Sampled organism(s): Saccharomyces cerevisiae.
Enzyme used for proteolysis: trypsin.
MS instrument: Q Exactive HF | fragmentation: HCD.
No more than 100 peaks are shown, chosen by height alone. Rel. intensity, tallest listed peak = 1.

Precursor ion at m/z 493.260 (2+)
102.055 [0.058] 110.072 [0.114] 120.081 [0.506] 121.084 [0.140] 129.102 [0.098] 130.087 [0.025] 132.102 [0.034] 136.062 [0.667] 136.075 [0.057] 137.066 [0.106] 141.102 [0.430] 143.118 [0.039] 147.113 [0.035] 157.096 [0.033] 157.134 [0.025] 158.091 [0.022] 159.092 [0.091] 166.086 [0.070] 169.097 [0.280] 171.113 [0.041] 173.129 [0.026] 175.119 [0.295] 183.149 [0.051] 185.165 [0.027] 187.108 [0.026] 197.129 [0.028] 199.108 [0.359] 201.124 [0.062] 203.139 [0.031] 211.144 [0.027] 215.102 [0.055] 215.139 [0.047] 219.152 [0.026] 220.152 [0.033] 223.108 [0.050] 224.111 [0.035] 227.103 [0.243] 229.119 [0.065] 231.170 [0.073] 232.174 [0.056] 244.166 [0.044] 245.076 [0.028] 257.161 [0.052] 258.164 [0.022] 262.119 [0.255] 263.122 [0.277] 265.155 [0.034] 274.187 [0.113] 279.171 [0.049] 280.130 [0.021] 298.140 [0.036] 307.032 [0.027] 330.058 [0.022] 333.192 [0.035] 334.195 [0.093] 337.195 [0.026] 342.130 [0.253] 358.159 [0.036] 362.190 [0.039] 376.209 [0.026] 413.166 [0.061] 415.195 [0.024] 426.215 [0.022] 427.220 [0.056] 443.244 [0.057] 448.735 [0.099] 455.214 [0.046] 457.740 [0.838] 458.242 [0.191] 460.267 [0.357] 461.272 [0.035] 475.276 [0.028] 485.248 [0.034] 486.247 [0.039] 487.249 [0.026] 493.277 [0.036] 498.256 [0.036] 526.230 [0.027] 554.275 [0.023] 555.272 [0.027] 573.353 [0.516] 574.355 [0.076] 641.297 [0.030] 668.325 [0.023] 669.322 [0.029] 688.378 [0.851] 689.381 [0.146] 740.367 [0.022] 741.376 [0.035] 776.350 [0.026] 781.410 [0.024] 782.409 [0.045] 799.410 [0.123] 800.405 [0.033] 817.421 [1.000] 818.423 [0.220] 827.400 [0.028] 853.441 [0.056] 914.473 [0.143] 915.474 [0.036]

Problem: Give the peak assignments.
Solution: 175.119 y1+ +R; 274.187 y2+ +V; 460.267 y3+ +W; 573.353 y4+ +I; 688.378 y5+ +D; 817.421 y6+ +E; 914.473 y7+ +P; 457.740 y7++; 169.097 b2+ +AP; 298.140 b3+ +E; 413.166 b4+ +D; 158.091 y1-NH3+; 257.161 y2-NH3+; 443.244 y3-NH3+; 799.410 y6-H2O+; 448.735 y7-H2O++; 280.130 b3-H2O+; 141.102 a2+; 199.108 internal PE-CO; 201.124 internal DI-CO; 227.103 internal PE; 229.119 internal DI; 245.076 internal ED; 342.130 internal PED; 358.159 internal EDI; 415.195 internal DIW; 455.214 internal PEDI; 641.297 internal PEDIW; 740.367 internal PEDIWV; 102.055 E immonium; 159.092 W immonium; 258.164 y2-NH3+ M+1; 458.242 y7++ M+1; 461.272 y3+ M+1; 574.355 y4+ M+1; 689.381 y5+ M+1; 818.423 y6+ M+1; 915.474 y7+ M+1

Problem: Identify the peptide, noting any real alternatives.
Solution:
1) APEDIWVR (very high)

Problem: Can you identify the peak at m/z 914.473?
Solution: The identity of the m/z 914.473 peak is y7+: the last 7 residues (PEDIWVR), charge 1+.

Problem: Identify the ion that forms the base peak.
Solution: Peak at m/z 817.421, assigned y6+: the last 6 residues (EDIWVR), charge 1+.

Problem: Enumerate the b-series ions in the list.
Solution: b2, b3 and b4.